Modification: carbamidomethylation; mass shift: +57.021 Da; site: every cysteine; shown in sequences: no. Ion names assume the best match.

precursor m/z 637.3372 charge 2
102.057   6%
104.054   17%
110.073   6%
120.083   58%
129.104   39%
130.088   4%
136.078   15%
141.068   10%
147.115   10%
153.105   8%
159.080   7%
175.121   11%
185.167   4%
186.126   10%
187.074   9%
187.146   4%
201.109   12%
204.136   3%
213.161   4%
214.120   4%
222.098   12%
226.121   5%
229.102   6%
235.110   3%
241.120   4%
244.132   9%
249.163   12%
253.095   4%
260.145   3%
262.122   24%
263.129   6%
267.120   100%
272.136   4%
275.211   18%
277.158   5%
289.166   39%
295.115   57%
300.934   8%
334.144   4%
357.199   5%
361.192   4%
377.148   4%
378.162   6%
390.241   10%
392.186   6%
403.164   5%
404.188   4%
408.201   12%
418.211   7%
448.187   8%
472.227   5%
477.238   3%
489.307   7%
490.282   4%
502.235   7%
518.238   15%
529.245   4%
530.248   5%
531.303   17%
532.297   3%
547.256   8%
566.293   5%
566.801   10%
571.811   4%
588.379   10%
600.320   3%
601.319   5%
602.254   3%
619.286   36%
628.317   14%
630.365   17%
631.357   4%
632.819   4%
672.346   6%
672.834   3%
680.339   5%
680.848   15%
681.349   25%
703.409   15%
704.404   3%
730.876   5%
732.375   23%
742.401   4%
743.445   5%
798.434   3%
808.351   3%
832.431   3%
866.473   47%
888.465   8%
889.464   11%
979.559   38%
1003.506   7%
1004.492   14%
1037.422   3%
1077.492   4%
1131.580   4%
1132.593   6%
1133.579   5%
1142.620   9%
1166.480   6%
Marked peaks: 147.12 [y1 +K], 275.21 [y2 +K], 390.24 [y3 +D], 489.31 [y4 +V], 588.38 [y5 +V], 703.41 [y6 +D], 866.47 [y7 +Y], 979.56 [y8 +I], 490.28 [y8++], 1142.62 [y9 +Y], 571.81 [y9++], 295.12 [b2 +MY], 408.20 [b3 +I], 129.10 [y1-H2O], 130.09 [y1-NH3], 267.12 [a2], 392.19 [internal IYD], 477.24 [internal YDVV], 104.05 [imm M], 136.08 [imm Y]
Peptide candidates:
* MYIYDVVDKK (firm)
PTMs: none | Mass error: +13.7 ppm | Explained intensity: 38% | Backbone bonds with an ion: 9 of 9 | Order not fixed by the main ion series: none
Apparently also in the isolation window: ADFNVPMKDGVITNDNR (3+, m/z 635.99): 175.12 [y1], 187.07 [b2], 289.17 [y2], 334.14 [b3], 448.19 [b4], 518.24 [y4], 547.26 [b5], 619.29 [y5], 732.38 [y6], 888.47 [y8]

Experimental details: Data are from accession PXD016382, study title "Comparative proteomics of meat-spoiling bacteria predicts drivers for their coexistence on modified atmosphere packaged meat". Sample conditions: material: bacterial cells; medium: meat simulation medium; time: exponential growth phase. The proteins had been digested by trypsin. Acquisition details: instrument Q Exactive HF-X, fragmentation HCD.